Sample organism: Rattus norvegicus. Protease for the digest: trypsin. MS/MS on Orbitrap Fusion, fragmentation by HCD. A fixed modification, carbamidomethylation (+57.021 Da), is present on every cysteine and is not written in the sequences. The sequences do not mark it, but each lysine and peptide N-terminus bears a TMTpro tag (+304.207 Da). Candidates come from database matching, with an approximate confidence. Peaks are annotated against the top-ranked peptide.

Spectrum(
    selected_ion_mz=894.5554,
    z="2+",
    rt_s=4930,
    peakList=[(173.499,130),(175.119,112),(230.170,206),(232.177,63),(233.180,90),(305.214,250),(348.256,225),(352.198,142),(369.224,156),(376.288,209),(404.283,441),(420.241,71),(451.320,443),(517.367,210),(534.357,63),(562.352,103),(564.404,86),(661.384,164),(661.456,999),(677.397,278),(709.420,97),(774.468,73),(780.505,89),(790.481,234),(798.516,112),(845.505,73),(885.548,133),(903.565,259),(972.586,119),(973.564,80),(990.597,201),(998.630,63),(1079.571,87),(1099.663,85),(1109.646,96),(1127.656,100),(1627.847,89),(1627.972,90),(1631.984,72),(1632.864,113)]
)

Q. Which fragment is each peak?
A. y1 +K (451.320), y2 +I (564.404), y3 +P (661.456), y4 +H (798.516), y5 +S (885.548), y6 +L (998.630), b1 +V (404.283), b2 +I (517.367), b3 +C (677.397), b4 +I (790.481), b5 +L (903.565), b6 +S (990.597), b7 +H (1127.656), y4-H2O (780.505), b6-H2O (972.586), b7-H2O (1109.646), a1 (376.288), a7 (1099.663), tag ion (305.214)

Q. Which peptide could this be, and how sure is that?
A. VICILSHPIK - 0.99

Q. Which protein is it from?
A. Rab GDP dissociation inhibitor beta (Gdi2, P50399), residues 300 to 309.

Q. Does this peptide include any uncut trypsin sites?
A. None were missed.

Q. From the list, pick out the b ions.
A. b1, b2, b3, b4, b5, b6 and b7.

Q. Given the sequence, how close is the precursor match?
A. The deviation from the calculated m/z of 894.5567 is -1.5 ppm.